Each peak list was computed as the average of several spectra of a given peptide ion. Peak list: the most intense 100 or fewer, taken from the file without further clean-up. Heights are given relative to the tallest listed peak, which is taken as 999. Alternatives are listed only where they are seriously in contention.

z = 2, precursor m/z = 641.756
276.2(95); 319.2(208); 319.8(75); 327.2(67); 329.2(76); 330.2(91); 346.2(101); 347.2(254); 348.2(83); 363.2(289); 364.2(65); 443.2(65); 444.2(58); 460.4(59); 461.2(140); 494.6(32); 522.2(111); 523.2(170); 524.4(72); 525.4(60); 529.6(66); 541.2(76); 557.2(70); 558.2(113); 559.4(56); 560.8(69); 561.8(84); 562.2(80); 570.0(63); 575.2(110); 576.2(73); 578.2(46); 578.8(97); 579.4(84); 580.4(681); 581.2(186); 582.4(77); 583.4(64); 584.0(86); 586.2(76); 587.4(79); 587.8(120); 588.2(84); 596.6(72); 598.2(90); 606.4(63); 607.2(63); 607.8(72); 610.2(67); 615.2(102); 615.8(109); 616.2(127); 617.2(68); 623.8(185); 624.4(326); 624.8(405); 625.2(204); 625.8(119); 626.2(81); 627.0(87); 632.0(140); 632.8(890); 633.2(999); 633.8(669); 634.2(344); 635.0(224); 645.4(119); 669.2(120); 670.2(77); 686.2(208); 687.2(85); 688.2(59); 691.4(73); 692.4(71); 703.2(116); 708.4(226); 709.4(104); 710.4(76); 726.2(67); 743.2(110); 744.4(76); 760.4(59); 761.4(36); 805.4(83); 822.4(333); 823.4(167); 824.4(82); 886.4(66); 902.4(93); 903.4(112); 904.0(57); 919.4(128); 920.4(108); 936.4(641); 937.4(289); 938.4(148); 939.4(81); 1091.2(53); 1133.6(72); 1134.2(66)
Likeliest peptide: C[+57.0215]WNNQGC[+57.0215]STR (0.99)
PTMs: carbamidomethylation on C1 and carbamidomethylation on C7; Molecular formula: C49H75N19O18S2; Matched intensity: 43%
Ion assignments:
| m/z | ion |
|---|---|
| 633.2 | parent-H2O²⁺ |
| 580.4 | y5 |
| 936.4 | y8 |
| 822.4 | y7 |
| 363.2 | y3 |
| 937.4 | y8 isotope |
| 347.2 | b2 |
| 708.4 | y6 |
| 319.2 | a2 |
| 686.2 | b5-NH3 |
| 523.2 | y4 |
| 823.4 | y7 isotope |
| 461.2 | b3 |
| 919.4 | y8-NH3 |
| 558.2 | b4-NH3 |
| 903.4 | b7-NH3 |
| 743.2 | b6-NH3 |
| 575.2 | b4 |
| 709.4 | y6 isotope |
| 276.2 | y2 |
| 902.4 | b7-H2O |
| 687.2 | b5-NH3 isotope |
| 561.8 | y9²⁺ |
| 805.4 | y7-NH3 |
| 329.2 | b2-H2O |
| 691.4 | y6-NH3 |
| 557.2 | b4-H2O |
| 443.2 | b3-H2O |
| 364.2 | y3 isotope |
| 760.4 | b6 |
| 761.4 | b6 isotope |

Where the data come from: The sample was sourced from Danio rerio. Fragmented by CID. The fragment scans are low resolution (about ±0.5 m/z).